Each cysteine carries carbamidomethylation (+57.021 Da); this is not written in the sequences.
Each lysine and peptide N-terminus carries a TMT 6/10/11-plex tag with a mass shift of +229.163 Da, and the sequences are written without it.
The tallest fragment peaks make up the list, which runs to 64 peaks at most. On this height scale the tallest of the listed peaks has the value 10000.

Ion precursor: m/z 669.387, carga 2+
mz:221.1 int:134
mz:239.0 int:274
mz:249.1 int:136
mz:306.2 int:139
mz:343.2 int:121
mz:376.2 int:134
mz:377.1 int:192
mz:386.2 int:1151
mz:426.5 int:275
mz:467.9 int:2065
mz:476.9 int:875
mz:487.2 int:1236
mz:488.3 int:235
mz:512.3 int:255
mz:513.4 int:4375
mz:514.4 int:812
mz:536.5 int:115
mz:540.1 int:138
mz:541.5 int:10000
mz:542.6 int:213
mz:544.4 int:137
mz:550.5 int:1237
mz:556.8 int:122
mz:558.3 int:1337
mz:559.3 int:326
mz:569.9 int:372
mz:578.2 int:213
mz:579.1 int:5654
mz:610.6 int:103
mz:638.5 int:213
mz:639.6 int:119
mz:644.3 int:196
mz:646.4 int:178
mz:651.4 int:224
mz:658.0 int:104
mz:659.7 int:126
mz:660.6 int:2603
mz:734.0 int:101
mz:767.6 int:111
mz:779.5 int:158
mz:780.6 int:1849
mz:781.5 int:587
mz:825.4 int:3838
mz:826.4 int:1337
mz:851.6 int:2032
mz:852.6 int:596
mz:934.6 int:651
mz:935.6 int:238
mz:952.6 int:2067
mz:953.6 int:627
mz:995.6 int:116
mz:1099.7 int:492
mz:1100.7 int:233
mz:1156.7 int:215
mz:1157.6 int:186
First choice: LGLPGLATFGY (0.99)
Monoisotopic mass: 1336.7594 Da | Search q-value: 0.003 | Protein match: Integrin alpha-3 (ITGA3, P26006) | Location: 422-432 | Protein's organism: Homo sapiens | Measured neutral mass: 1336.759 Da | Specificity: one end was not made by the enzyme | Order not shown by the fragments: L1-L3, P4-L6
Labelled peaks:
b3	513.4
y8	825.4
p-18^2+	660.6
b8	952.6
b7	851.6
b6	780.6
y5	558.3
y8 isotope	826.4
y4	487.2
y3	386.2
b3 isotope	514.4
b8-18	934.6
b8 isotope	953.6
b7 isotope	852.6
b6 isotope	781.5
b9	1099.7
y5 isotope	559.3
y2	239.0
y4 isotope	488.3
b9 isotope	1100.7
b10	1156.7
b10 isotope	1157.6

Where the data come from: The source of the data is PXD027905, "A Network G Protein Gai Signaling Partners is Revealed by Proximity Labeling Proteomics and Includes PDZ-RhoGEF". Species sampled: Homo sapiens. Digestion of the proteins employed trypsin. Measured on Orbitrap Fusion (CID). Fragment tolerance: 0.5 m/z.